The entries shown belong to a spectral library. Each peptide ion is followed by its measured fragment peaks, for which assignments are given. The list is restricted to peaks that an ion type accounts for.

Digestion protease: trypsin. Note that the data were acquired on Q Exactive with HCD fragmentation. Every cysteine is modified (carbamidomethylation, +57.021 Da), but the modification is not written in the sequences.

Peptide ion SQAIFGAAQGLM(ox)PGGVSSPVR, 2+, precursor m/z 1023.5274
```
- 175.119 7.1 <y1>
- 216.098 22.4 <b2>
- 287.135 55.6 <b3>
- 318.146 3.1 <int. GLM(ox)>
- 347.171 3.5 <int. FGAA>
- 371.240 11.6 <y3>
- 372.223 10.6 <a4>
- 382.208 3.5 <b4-H2O>
- 400.219 18.3 <b4>
- 458.272 9.2 <y4>
- 460.255 4.0 <int. QAIF>
- 519.294 4.3 <a5>
- 529.278 3.7 <b5-H2O>
- 545.305 15.9 <y5>
- 547.288 6.2 <b5>
- 586.297 2.9 <b6-H2O>
- 604.310 3.2 <b6>
- 644.373 3.2 <y6>
- 647.355 3.8 <a7>
- 657.336 7.4 <b7-H2O>
- 675.346 8.9 <b7>
- 701.389 4.8 <y7>
- 728.369 5.1 <b8-H2O>
- 746.383 9.6 <b8>
- 758.414 3.6 <y8>
- 823.919 5.9 <y17++>
- 855.468 100.0 <y9>
- 874.441 5.3 <b9>
- 931.462 5.7 <b10>
- 938.505 6.5 <y10-CH4SO>
- 991.527 6.0 <parent-CH4SO++>
- 1002.504 25.4 <y10>
- 1014.517 3.5 <parent-H2O++>
- 1044.545 6.5 <b11>
- 1108.612 13.9 <y12-CH4SO>
- 1115.587 7.7 <y11>
- 1172.609 41.7 <y12>
- 1191.582 9.6 <b12>
- 1236.670 7.9 <y13-CH4SO>
- 1283.643 4.3 <y13-NH3>
- 1300.668 27.8 <y13>
- 1307.709 8.4 <y14-CH4SO>
- 1371.706 31.0 <y14>
- 1378.742 3.2 <y15-CH4SO>
- 1435.766 12.3 <y16-CH4SO>
- 1442.743 10.6 <y15>
- 1499.764 35.8 <y16>
- 1501.750 3.7 <b16>
- 1582.835 11.7 <y17-CH4SO>
- 1646.835 29.2 <y17>
```
Conf.: 99%

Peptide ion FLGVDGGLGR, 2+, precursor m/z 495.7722
```
- 72.081 13.2 <V immonium>
- 86.097 44.4 <L/I immonium>
- 88.040 4.4 <D immonium>
- 120.081 74.6 <F immonium>
- 129.102 8.9 <int. GV-CO>
- 143.118 3.5 <int. LG-CO>
- 157.097 1.8 <int. GV>
- 158.091 1.1 <y1-NH3>
- 171.113 1.3 <int. LG>
- 175.119 8.9 <y1>
- 232.140 1.5 <y2>
- 233.165 89.6 <a2>
- 261.160 24.3 <b2>
- 318.181 17.9 <b3>
- 402.247 1.0 <y4>
- 459.267 30.2 <y5>
- 574.294 40.3 <y6>
- 673.360 7.3 <y7>
- 730.383 100.0 <y8>
- 843.466 7.6 <y9>
```
Conf.: 99%

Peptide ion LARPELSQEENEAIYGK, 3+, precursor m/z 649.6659
```
- 136.076 16.6 <Y immonium>
- 147.113 20.5 <y1>
- 157.133 9.7 <a2>
- 185.128 8.5 <b2>
- 186.123 10.4 <y2-H2O>
- 204.134 53.4 <y2>
- 216.098 15.9 <int. SQ>
- 227.102 10.2 <int. PE>
- 244.093 13.1 <int. EN>
- 258.109 9.3 <int. QE>
- 315.130 14.1 <int. NEA>
- 340.708 13.8 <b6++>
- 341.230 22.9 <b3>
- 367.197 100.0 <y3>
- 375.219 14.4 <b7-H2O++>
- 384.226 19.9 <b7++>
- 428.213 8.4 <int. NEAI>
- 439.247 12.4 <b8-H2O++>
- 448.254 9.8 <b8++>
- 480.282 27.7 <y4>
- 512.775 17.0 <b9++>
- 551.319 38.4 <y5>
- 567.325 63.1 <b5>
- 581.773 10.7 <y10-H2O++>
- 634.321 8.6 <b11++>
- 652.414 11.4 <a6>
- 680.414 73.0 <b6>
- 698.838 16.1 <b12++>
- 739.448 9.1 <a7>
- 749.430 30.2 <b7-H2O>
- 767.442 48.8 <b7>
- 794.404 50.8 <y7>
- 867.505 8.8 <a8>
- 873.423 8.5 <y15-NH3++>
- 895.499 45.1 <b8>
- 905.438 8.4 <y8-H2O>
- 923.447 42.4 <y8>
- 1024.546 22.8 <b9>
- 1034.482 8.3 <y9-H2O>
- 1052.489 39.4 <y9>
- 1153.585 14.1 <b10>
```
Conf.: 99%

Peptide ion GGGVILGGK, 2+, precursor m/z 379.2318
```
- 72.082 70.2 <V immonium>
- 84.081 23.4 <K-NH3 immonium>
- 86.097 100.0 <L/I immonium>
- 87.056 19.3 <a2>
- 115.050 19.2 <b2>
- 129.102 81.1 <y1-H2O>
- 130.086 11.8 <y1-NH3>
- 147.113 10.6 <y1>
- 172.071 12.5 <b3>
- 186.124 7.1 <y2-H2O>
- 187.108 9.0 <y2-NH3>
- 204.134 19.9 <y2>
- 228.134 5.9 <int. LGG>
- 243.146 23.7 <y3-H2O>
- 261.156 41.3 <y3>
- 271.139 10.3 <b4>
- 374.239 35.7 <y4>
- 487.323 41.5 <y5>
- 586.393 2.5 <y6>
- 643.408 6.8 <y7>
```
Conf.: 99%

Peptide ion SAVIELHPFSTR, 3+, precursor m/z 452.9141
```
- 110.072 34.4 <H immonium>
- 120.081 16.5 <F immonium>
- 131.081 71.4 <a2>
- 159.076 38.7 <b2>
- 175.119 19.4 <y1>
- 185.165 27.1 <int. VI-CO>
- 213.160 13.1 <int. VI>
- 215.139 5.9 <int. IE-CO>
- 223.155 5.2 <int. LH-CO>
- 235.107 27.1 <int. FS>
- 243.134 12.2 <int. IE>
- 251.150 13.1 <int. LH>
- 258.144 11.8 <b3>
- 304.163 4.2 <y5++>
- 342.202 10.2 <int. VIE>
- 362.182 3.3 <int. ELH-H2O>
- 363.197 3.8 <y3>
- 363.687 4.9 <y6-H2O++>
- 372.692 15.6 <y6++>
- 380.193 9.5 <int. ELH>
- 429.234 5.1 <y7++>
- 484.751 8.6 <y8-H2O++>
- 493.279 10.2 <int. IELH>
- 493.756 11.0 <y8++>
- 494.258 11.2 <y8++ isotope>
- 510.265 5.0 <y4>
- 550.298 32.2 <y9++>
- 590.296 4.2 <y5-NH3>
- 599.832 14.1 <y10++>
- 607.319 100.0 <y5>
- 744.379 20.4 <y6>
- 857.460 11.5 <y7>
- 986.501 10.4 <y8>
```
Conf.: 99%

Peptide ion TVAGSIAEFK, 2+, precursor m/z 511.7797
```
- 72.082 6.1 <V immonium>
- 74.061 3.1 <a1>
- 84.045 1.9 <E-H2O immonium>
- 86.097 2.5 <L/I immonium>
- 129.102 3.5 <y1-H2O>
- 171.113 1.2 <int. VA>
- 173.128 100.0 <a2>
- 201.123 28.6 <b2>
- 272.160 2.6 <b3>
- 276.170 1.4 <y2-H2O>
- 294.181 7.0 <y2>
- 311.171 1.5 <b4-H2O>
- 329.182 1.6 <b4>
- 405.212 1.9 <y3-H2O>
- 423.223 2.8 <y3>
- 494.260 4.8 <y4>
- 607.345 1.6 <y5>
- 694.375 2.2 <y6>
- 751.398 7.5 <y7>
- 804.425 1.4 <y8-H2O>
- 822.434 38.3 <y8>
```
Conf.: 99%